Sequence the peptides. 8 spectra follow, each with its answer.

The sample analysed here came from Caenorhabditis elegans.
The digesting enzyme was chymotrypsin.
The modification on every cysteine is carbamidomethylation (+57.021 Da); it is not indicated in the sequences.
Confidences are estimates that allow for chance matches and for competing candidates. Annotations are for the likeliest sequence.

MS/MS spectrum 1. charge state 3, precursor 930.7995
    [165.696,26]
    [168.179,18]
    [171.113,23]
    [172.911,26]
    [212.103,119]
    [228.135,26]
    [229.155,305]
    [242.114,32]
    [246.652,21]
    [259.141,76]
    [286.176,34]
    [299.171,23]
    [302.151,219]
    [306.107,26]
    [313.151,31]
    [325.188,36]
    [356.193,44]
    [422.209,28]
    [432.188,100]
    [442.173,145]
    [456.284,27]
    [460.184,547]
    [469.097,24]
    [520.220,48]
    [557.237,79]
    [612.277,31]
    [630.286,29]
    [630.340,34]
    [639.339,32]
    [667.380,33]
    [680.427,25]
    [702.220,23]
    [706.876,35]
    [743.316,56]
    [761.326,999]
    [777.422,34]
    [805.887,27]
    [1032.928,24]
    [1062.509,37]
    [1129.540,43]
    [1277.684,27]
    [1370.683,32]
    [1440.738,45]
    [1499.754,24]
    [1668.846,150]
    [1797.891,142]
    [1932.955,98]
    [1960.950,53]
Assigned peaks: 171.113 (b2) | 212.103 (int(GGP)) | 228.135 (int(IGG)) | 229.155 (y2) | 286.176 (y3) | 299.171 (b3) | 325.188 (y4-H2O) | 356.193 (b4) | 456.284 (y5) | 630.340 (b12-H2O^2) | 639.339 (b12^2) | 667.380 (y7) | 777.422 (b14^2) | 1062.509 (b18^2) | 1277.684 (b12) | 1440.738 (b13) | 1668.846 (b15) | 1797.891 (b16) | 1932.955 (a17) | 1960.950 (b17)
Suggested sequence: AVQGIASHRTQQYIDEYYPNIGGPL (very high, 99%)
Modified residues: none
Formula: C125H188N34O39
Bond coverage: 13 of 24
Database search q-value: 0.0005
Precursor neutral mass: 2789.377 Da

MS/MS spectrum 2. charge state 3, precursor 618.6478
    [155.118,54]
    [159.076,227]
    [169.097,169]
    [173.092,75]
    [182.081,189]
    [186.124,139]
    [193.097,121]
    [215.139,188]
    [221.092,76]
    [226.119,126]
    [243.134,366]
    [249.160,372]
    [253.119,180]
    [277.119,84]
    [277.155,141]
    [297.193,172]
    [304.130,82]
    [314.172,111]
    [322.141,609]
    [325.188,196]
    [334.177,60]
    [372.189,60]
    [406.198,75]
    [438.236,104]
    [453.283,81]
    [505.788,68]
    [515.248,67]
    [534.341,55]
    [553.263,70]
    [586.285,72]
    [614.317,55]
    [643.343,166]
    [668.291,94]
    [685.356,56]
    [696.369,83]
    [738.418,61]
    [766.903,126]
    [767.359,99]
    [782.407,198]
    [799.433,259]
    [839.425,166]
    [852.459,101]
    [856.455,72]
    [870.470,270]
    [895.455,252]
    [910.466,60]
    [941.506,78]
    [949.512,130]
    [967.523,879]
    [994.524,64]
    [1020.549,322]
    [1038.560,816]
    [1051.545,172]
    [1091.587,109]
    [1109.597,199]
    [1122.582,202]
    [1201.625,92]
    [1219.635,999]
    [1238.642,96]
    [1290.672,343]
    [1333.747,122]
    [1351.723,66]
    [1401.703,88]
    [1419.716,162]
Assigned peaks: 159.076 (b2) | 182.081 (y1) | 226.119 (int(PAG)) | 253.119 (y2) | 304.130 (b3-H2O) | 314.172 (int(LEA)) | 322.141 (b3) | 325.188 (int(PAGV)) | 334.177 (int(GYL)) | 372.189 (int(DGKA)) | 406.198 (int(YLE)) | 438.236 (y4) | 453.283 (int(PAGVK)) | 553.263 (y5) | 668.291 (y6) | 766.903 (y15^2) | 767.359 (y7) | 839.425 (y16-H2O^2) | 895.455 (y8) | 994.524 (y9) | 1051.545 (y10) | 1122.582 (y11) | 1201.625 (y12-H2O) | 1219.635 (y12) | 1290.672 (y13) | 1401.703 (y14-H2O) | 1419.716 (y14)
Suggested sequence: TGYLEAPAGVKVDDGKAY (very high, 99%)
Modified residues: none
Formula: C83H128N20O28
Bond coverage: 15 of 17
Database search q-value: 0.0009
Precursor neutral mass: 1852.922 Da

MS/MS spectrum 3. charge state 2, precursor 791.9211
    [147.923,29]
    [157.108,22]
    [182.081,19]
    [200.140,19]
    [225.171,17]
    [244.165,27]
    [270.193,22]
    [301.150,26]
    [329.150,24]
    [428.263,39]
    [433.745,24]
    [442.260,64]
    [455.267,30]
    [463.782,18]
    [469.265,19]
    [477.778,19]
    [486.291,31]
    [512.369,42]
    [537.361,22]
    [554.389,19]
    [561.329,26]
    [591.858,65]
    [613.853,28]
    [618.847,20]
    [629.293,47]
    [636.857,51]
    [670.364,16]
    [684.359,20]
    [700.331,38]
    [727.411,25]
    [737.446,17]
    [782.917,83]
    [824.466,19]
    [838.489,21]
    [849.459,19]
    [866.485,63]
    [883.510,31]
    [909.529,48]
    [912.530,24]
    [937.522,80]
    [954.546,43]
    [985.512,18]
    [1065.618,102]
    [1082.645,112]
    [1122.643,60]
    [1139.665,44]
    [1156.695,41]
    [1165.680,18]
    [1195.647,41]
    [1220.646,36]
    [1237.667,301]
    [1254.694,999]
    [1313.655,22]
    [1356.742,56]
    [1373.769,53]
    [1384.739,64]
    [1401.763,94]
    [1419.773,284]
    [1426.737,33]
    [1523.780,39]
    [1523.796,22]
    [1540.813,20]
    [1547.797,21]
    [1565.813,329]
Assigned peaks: 182.081 (y1) | 200.140 (int(AK)) | 270.193 (b2) | 301.150 (int(KGD)) | 329.150 (y2) | 433.745 (b7-NH3^2) | 442.260 (b7^2) | 469.265 (b8-NH3^2) | 477.778 (b8^2) | 537.361 (b4-NH3) | 554.389 (b4) | 561.329 (b10-H2O^2) | 618.847 (b11-H2O^2) | 629.293 (y5) | 700.331 (y6) | 737.446 (b6-NH3) | 782.917 (precursor-H2O^2) | 866.485 (b7-NH3) | 883.510 (b7) | 937.522 (b8-NH3) | 954.546 (b8) | 1065.618 (b9-NH3) | 1082.645 (b9) | 1122.643 (b10-NH3) | 1139.665 (b10) | 1237.667 (b11-NH3) | 1254.694 (b11) | 1313.655 (y11) | 1373.769 (a12) | 1384.739 (b12-NH3) | 1401.763 (b12) | 1426.737 (y12)
Suggested sequence: RLKREAEAKGDFY (very high, 99%)
Modified residues: none
Formula: C70H111N21O21
Bond coverage: 9 of 12
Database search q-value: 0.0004
Precursor neutral mass: 1581.828 Da

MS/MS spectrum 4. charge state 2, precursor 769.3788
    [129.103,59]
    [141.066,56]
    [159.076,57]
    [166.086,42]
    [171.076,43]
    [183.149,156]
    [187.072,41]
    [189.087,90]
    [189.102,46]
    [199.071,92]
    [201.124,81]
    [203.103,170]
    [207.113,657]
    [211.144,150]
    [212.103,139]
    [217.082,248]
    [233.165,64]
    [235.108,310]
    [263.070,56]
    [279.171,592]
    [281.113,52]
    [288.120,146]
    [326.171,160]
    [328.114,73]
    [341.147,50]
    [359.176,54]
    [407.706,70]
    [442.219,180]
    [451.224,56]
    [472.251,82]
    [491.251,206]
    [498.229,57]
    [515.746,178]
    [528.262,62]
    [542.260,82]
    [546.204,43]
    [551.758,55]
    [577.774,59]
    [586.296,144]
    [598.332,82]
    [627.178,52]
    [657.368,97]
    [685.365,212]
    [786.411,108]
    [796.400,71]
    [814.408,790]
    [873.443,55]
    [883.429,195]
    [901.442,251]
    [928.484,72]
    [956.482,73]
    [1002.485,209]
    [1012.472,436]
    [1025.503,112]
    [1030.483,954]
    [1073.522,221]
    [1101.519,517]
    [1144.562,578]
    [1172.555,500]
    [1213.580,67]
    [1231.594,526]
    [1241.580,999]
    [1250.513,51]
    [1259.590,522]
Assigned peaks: 141.066 (int(AS-H2O)) | 159.076 (int(AS)) | 189.087 (a2) | 199.071 (b2-H2O) | 207.113 (int(SF-CO)) | 217.082 (b2) | 235.108 (int(SF)) | 279.171 (y2) | 288.120 (int(SEA)) | 407.706 (b7^2) | 442.219 (b8-H2O^2) | 451.224 (b8^2) | 472.251 (b4) | 515.746 (b9^2) | 542.260 (b10-H2O^2) | 577.774 (b11-H2O^2) | 586.296 (b5) | 657.368 (a6) | 685.365 (b6) | 786.411 (a7) | 796.400 (b7-H2O) | 814.408 (b7) | 873.443 (a8) | 883.429 (b8-H2O) | 901.442 (b8) | 1002.485 (a9) | 1012.472 (b9-H2O) | 1030.483 (b9) | 1073.522 (a10) | 1101.519 (b10) | 1144.562 (a11) | 1172.555 (b11) | 1231.594 (a12) | 1241.580 (b12-H2O) | 1259.590 (b12)
Suggested sequence: SEVRNVESEAASFL (very high, 99%)
Modified residues: none
Formula: C65H104N18O25
Bond coverage: 10 of 13
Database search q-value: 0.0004
Precursor neutral mass: 1536.743 Da

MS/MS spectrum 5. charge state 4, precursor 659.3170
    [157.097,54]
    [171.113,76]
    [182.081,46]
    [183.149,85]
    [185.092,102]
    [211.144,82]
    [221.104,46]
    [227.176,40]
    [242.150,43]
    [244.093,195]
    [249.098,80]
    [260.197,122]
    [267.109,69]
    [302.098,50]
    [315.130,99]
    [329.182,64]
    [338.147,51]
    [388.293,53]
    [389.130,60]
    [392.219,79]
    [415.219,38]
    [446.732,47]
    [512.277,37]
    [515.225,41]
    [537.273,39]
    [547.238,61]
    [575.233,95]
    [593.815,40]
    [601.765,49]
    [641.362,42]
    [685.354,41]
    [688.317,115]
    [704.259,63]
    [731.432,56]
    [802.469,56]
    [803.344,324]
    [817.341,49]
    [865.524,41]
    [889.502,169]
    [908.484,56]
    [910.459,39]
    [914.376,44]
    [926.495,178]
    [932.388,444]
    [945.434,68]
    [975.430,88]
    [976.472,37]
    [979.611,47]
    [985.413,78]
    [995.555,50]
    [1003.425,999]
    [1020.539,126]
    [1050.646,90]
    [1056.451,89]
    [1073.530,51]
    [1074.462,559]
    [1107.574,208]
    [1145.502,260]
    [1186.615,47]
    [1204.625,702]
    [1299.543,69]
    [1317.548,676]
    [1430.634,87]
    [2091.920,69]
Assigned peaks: 157.097 (int(PS-CO)) | 183.149 (int(IP-CO)) | 185.092 (int(PS)) | 211.144 (int(IP)) | 244.093 (int(DQ)) | 260.197 (y2) | 302.098 (int(ADD)) | 315.130 (int(AAGD)) | 388.293 (y3) | 389.130 (int(SADD)) | 547.238 (a5) | 575.233 (b5) | 593.815 (y11-H2O^2) | 601.765 (b12^2) | 688.317 (b6) | 731.432 (y6) | 802.469 (y7) | 803.344 (b7) | 889.502 (y8) | 914.376 (b8-H2O) | 932.388 (b8) | 975.430 (a9) | 985.413 (b9-H2O) | 1003.425 (b9) | 1020.539 (y9) | 1056.451 (b10-H2O) | 1074.462 (b10) | 1107.574 (y10) | 1145.502 (b11) | 1186.615 (y11-H2O) | 1204.625 (y11) | 1299.543 (b13-H2O) | 1317.548 (b13) | 1430.634 (b14)
Suggested sequence: GDQHHLDEAAAGDIPSMSADDLKKL (very high, 99%)
Modified residues: none
Formula: C110H176N32O41S
Bond coverage: 17 of 24
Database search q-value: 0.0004
Precursor neutral mass: 2633.239 Da

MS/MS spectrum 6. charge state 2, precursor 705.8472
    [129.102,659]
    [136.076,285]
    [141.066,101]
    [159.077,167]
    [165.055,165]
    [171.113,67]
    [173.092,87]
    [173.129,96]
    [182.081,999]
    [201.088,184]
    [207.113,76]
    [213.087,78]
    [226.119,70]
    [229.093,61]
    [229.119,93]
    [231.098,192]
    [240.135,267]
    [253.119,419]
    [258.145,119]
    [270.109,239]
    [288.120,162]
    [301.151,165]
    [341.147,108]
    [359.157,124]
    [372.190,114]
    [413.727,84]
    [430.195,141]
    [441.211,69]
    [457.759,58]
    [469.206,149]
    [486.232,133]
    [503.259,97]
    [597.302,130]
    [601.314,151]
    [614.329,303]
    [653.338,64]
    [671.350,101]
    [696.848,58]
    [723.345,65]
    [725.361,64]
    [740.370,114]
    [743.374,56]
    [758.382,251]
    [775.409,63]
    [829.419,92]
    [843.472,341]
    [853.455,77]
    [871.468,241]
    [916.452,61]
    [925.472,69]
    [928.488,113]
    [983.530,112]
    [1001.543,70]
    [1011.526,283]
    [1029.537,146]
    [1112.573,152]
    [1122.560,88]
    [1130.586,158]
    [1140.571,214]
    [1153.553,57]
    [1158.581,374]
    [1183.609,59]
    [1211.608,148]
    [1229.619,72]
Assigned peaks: 136.076 (imm(Y)) | 141.066 (int(GT-H2O)) | 159.077 (int(GT)) | 171.113 (int(IG)) | 173.092 (int(EA-CO)) | 182.081 (y1) | 201.088 (int(EA)) | 213.087 (int(TE-H2O)) | 229.093 (int(NN)) | 231.098 (int(TE)) | 240.135 (b2-H2O) | 253.119 (y2) | 258.145 (b2) | 270.109 (int(GTE-H2O)) | 288.120 (int(GTE)) | 359.157 (int(GTEA)) | 372.190 (b3) | 469.206 (b4-NH3) | 486.232 (b4) | 597.302 (b5-NH3) | 614.329 (b5) | 653.338 (b6-H2O) | 671.350 (b6) | 696.848 (precursor-H2O^2) | 740.370 (b7-H2O) | 758.382 (b7) | 843.472 (a8) | 853.455 (b8-H2O) | 871.468 (b8) | 925.472 (y9) | 928.488 (b9) | 1001.543 (a10) | 1011.526 (b10-H2O) | 1029.537 (b10) | 1130.586 (a11) | 1140.571 (b11-H2O) | 1153.553 (y11) | 1158.581 (b11) | 1211.608 (b12-H2O) | 1229.619 (b12)
Suggested sequence: KENNKGSIGTEAY (very high, 99%)
Modified residues: none
Formula: C59H95N17O23
Bond coverage: 11 of 12
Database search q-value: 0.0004
Precursor neutral mass: 1409.680 Da

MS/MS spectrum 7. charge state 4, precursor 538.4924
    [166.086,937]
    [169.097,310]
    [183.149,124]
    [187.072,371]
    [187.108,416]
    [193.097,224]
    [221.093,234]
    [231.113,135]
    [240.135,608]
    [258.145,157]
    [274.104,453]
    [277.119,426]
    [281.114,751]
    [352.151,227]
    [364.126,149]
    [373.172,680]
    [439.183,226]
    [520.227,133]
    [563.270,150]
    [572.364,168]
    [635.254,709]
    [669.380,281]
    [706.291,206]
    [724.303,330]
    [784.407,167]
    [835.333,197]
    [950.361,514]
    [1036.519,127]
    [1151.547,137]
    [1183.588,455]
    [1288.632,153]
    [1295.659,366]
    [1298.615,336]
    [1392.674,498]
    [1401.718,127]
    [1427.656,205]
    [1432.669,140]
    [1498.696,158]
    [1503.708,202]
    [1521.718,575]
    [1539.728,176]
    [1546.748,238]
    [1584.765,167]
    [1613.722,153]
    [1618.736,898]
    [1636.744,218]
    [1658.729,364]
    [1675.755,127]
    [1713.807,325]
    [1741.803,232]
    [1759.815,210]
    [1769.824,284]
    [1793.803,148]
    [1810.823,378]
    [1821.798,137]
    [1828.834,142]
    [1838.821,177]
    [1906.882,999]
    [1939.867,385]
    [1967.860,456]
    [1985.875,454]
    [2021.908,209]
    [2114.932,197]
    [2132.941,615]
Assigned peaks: 166.086 (y1) | 187.072 (int(DA)) | 193.097 (int(GY-CO)) | 221.093 (int(GY)) | 277.119 (y2-H2O) | 364.126 (b3-H2O) | 520.227 (b4-H2O) | 635.254 (b5-H2O) | 706.291 (b6-H2O) | 724.303 (b6) | 835.333 (b7-H2O) | 950.361 (b8-H2O) | 1183.588 (y10) | 1298.615 (y11) | 1427.656 (y12) | 1498.696 (y13) | 1503.708 (b13-H2O) | 1521.718 (b13) | 1613.722 (y14) | 1618.736 (b14-H2O) | 1636.744 (b14) | 1675.755 (b15-H2O) | 1769.824 (y15) | 1838.821 (b16-H2O) | 1906.882 (y16) | 1967.860 (b17-H2O) | 1985.875 (b17) | 2021.908 (y17)
Suggested sequence: EDHRDAEDAVRARDGYEF (very high, 99%)
Modified residues: none
Formula: C89H131N29O34
Bond coverage: 11 of 17
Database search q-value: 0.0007
Precursor neutral mass: 2149.940 Da

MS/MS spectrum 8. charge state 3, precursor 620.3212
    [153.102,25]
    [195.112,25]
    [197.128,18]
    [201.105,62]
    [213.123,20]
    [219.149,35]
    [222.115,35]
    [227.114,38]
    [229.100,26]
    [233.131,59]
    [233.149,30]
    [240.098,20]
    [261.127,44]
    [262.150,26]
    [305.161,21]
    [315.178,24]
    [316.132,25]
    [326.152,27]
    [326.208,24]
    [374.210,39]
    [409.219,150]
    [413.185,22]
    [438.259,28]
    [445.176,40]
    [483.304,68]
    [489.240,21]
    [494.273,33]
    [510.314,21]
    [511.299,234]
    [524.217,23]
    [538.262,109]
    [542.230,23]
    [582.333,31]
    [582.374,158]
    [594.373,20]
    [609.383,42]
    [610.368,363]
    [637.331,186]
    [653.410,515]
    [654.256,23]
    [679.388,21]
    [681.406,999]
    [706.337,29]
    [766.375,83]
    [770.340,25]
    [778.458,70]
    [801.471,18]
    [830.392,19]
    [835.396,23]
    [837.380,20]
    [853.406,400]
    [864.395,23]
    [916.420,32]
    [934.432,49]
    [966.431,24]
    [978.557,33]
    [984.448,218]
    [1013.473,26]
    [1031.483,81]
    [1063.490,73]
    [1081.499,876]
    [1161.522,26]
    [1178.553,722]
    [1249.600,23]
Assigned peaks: 195.112 (int(PP)) | 197.128 (int(PV)) | 201.105 (int(PM-CO)) | 227.114 (b2-NH3) | 229.100 (int(PM)) | 305.161 (y2-NH3) | 315.178 (b3) | 316.132 (int(PMS)) | 326.152 (int(PPM)) | 409.219 (y3) | 413.185 (int(PPMS)) | 438.259 (b9^2) | 445.176 (int(PMSE)) | 483.304 (a5) | 494.273 (b5-NH3) | 511.299 (b5) | 538.262 (y4) | 542.230 (int(PPMSE)) | 582.374 (a6) | 610.368 (b6) | 637.331 (y5) | 653.410 (a7) | 681.406 (b7) | 766.375 (y6) | 778.458 (b8) | 835.396 (y7-H2O) | 853.406 (y7) | 966.431 (y8-H2O) | 984.448 (y8) | 1063.490 (y9-H2O) | 1081.499 (y9) | 1161.522 (y10-NH3) | 1178.553 (y10) | 1249.600 (y11)
Suggested sequence: SRAPVVAPPMSEVESRF (very high, 99%)
Modified residues: none
Formula: C81H131N23O25S
Bond coverage: 11 of 16
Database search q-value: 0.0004
Precursor neutral mass: 1857.942 Da